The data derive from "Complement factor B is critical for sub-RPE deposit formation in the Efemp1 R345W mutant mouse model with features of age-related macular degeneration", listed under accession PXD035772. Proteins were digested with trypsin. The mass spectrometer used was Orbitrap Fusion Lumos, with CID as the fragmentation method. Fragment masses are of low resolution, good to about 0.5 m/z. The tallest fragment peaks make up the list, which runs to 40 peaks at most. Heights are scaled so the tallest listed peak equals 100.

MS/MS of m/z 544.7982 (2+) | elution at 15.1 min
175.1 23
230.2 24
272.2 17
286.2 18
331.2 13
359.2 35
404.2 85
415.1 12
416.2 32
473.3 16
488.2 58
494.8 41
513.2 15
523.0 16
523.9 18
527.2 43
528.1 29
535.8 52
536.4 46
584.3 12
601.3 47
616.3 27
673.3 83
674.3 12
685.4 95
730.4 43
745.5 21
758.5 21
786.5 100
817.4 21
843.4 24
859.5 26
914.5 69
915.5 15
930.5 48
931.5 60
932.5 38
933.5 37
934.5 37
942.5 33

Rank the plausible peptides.
[TMT6plex]-EEQGIQR (near certain, 99%)

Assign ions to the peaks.
- 175.1: y1
- 416.2: y3
- 473.3: y4
- 601.3: y5
- 730.4: y6
- 359.2: b1
- 488.2: b2
- 616.3: b3
- 673.3: b4
- 786.5: b5
- 914.5: b6
- 286.2: y2-NH3
- 584.3: y5-NH3
- 331.2: a1
- 758.5: a5
- 535.8: precursor-H2O++
- 674.3: b4 iso1
- 915.5: b6 iso1

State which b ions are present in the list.
b1, b2, b3, b4, b5 and b6.